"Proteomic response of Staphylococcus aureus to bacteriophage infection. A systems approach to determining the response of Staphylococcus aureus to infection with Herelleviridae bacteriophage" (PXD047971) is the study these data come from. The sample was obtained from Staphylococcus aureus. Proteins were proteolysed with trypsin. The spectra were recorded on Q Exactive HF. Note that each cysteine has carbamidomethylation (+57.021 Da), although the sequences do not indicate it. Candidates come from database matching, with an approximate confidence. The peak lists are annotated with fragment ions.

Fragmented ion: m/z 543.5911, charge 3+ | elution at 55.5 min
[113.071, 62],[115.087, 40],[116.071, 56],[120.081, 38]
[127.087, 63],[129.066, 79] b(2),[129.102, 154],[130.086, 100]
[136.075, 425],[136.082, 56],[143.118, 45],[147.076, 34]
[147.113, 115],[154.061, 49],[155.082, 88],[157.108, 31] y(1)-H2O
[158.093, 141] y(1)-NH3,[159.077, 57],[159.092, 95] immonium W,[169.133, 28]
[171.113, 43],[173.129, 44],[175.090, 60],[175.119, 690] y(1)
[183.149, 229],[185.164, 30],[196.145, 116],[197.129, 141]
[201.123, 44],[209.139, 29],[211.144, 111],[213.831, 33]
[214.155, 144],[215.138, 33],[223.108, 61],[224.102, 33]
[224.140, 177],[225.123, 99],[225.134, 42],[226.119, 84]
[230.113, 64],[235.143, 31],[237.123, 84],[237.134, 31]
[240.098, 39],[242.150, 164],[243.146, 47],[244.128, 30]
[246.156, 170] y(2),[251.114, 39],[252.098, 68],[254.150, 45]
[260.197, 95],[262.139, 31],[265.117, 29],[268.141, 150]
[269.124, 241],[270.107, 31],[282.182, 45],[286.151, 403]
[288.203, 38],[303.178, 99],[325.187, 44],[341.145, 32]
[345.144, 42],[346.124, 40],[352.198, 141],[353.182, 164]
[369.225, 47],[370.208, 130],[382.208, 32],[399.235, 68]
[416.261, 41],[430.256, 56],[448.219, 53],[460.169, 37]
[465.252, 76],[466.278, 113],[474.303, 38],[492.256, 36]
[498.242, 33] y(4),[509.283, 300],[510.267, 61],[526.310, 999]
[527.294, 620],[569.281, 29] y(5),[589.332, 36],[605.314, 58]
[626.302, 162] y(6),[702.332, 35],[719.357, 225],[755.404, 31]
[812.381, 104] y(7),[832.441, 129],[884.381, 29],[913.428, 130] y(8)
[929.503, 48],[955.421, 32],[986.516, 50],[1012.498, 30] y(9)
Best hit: AGMQSAAVTWGAHDAR - 99%
Formula: C68H105N23O22S
Calculated monoisotopic mass: 1627.7525 Da
Explained intensity: 16%
Backbone bonds with an ion: 9 of 15
Species: Staphylococcus aureus
Neutral mass: 1627.751 Da